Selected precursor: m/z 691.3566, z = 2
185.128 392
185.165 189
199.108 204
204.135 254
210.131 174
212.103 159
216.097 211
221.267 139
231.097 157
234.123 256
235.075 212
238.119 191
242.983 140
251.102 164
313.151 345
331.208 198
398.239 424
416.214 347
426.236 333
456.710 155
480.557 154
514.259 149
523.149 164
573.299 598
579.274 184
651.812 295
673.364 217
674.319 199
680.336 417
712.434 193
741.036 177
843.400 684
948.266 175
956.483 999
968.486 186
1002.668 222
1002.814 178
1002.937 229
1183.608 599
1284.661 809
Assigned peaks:
331.208	y3
680.336	y6
843.400	y7
956.483	y8
1183.608	y11
1284.661	y12
199.108	b2
313.151	b4
426.236	b5
238.119	b3-18
398.239	a5
216.097	int(TGG)
Call: PTGGIIYGYEGVR, 0.99
Precursor error: -3.7 ppm; Backbone bonds with an ion: 7 of 12; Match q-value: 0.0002; Protein: DNA gyrase subunit A (gyrA, Q8KG27); Residues: 216-228; Cleavage: one end was not made by the enzyme

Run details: The biological source of the sample is Chlorobaculum tepidum TLS. Sample details: material: whole cell lysate; time: 40 hours post incubation. The enzyme used for digestion was trypsin. The spectra were recorded with HCD fragmentation.